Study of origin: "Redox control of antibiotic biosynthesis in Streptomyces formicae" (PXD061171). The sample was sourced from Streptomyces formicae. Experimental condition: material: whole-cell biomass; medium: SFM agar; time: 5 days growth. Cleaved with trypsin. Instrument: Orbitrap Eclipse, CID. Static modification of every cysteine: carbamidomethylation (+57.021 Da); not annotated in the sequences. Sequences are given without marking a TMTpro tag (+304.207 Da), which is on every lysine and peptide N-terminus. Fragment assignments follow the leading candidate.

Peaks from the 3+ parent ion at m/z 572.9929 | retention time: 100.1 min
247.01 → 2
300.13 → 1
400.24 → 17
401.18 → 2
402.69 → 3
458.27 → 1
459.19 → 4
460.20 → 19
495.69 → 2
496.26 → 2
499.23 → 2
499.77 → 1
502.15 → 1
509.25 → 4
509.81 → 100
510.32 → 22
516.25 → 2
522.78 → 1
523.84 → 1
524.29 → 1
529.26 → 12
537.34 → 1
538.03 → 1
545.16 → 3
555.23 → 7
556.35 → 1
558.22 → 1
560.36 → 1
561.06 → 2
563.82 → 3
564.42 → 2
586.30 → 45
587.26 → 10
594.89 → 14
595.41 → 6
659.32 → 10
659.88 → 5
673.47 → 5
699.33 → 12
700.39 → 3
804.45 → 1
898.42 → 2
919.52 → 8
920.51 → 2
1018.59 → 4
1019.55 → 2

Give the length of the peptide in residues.
13 residues in total.

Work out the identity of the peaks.
- 400.24: y3 +PQR
- 529.26: y4 +E
- 586.30: y5 +G
- 522.78: y9 2+
- 560.36: b3 +IAA
- 673.47: b4 +L
- 919.52: b6 +MD
- 1018.59: b7 +V

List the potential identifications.
1) IAALMDVLGEPQR, 99%

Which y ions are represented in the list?
y3, y4, y5 and y9.

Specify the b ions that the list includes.
b3, b4, b6 and b7.